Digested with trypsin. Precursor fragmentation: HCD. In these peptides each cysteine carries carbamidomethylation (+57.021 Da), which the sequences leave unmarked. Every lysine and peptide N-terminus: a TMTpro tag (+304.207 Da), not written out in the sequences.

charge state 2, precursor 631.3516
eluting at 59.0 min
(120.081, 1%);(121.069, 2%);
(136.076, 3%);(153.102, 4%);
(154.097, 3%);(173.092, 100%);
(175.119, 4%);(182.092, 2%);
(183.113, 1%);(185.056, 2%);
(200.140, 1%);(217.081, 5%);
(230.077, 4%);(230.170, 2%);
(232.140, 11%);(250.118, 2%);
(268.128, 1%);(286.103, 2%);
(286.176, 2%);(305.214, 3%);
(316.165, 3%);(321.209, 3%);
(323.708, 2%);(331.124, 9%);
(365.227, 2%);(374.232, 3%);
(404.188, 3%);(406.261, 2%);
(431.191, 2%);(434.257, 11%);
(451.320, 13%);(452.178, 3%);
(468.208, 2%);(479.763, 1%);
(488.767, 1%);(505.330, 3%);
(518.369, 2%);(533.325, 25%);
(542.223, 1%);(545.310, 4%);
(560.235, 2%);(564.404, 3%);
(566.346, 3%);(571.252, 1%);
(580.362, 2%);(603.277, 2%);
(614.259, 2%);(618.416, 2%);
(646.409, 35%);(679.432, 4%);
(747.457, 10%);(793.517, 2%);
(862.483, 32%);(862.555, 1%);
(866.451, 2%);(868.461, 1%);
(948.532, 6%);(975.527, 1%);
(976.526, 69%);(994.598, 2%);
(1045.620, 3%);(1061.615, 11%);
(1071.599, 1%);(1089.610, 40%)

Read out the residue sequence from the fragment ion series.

Converting the precursor at m/z 631.3516 (2+) to neutral mass gives 1260.689 Da.

b ions: N-terminus first, starting mass one proton (1.007):
b1 434.257: +433.250 = E with the terminal +304.21
b2 533.325: +99.068 = V
b3 646.409: +113.084 = L/I
b4 747.457: +101.048 = T
b5 862.483: +115.026 = D
b6 976.526: +114.043 = N
b7 1089.610: +113.084 = L/I
Last b -> MH+ - H2O (whole peptide): 154.08 = a gap that could be G + P

Result: EVLTDNL<gap 154.08>, incomplete where a mass is shown. L is written for L/I.

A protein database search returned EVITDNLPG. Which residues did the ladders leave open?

- PG: calculated 154.074, observed 154.08
Calculated mass 1260.689 Da; observed 1260.689 Da.

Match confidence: 99%
Assignments: 173.092 (y2), 217.081 (TD internal), 230.077 (DN internal), 286.176 (y3), 305.214 (cleaved tag), 331.124 (TDN internal), 406.261 (a1), 434.257 (b1), 505.330 (a2), 533.325 (b2), 618.416 (a3), 646.409 (b3), 747.457 (b4), 862.483 (b5), 948.532 (a6), 976.526 (b6), 1061.615 (a7), 1071.599 (b7-H2O), 1089.610 (b7)